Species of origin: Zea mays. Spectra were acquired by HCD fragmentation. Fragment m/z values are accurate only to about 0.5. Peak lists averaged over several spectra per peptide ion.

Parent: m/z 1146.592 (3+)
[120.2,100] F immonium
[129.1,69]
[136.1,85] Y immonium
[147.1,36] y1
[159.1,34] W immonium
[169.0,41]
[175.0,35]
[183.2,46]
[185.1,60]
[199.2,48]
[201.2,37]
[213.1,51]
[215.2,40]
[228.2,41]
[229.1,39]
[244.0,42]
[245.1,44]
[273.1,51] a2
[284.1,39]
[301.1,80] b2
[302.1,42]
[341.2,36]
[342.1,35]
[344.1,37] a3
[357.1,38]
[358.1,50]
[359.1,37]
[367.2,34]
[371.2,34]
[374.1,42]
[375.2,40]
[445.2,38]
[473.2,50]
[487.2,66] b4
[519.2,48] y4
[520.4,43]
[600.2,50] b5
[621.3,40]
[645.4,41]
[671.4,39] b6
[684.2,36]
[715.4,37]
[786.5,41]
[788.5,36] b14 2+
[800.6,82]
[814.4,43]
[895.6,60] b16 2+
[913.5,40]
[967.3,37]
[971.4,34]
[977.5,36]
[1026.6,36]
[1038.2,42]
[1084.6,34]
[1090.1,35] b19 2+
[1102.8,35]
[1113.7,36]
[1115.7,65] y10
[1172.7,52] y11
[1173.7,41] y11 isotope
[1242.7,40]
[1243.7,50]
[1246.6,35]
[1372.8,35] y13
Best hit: HYADLASKPFFQGLVDYIISGPVVAMVWEGK (highly likely)
Calculated monoisotopic mass: 3436.7530 Da | Share of listed intensity explained: 33% | Organism: Zea mays | Order taken from the database: H1-Y2, A3-D4, S7-L14, V15-D16, Y17-I18, P22-V27, W28-G30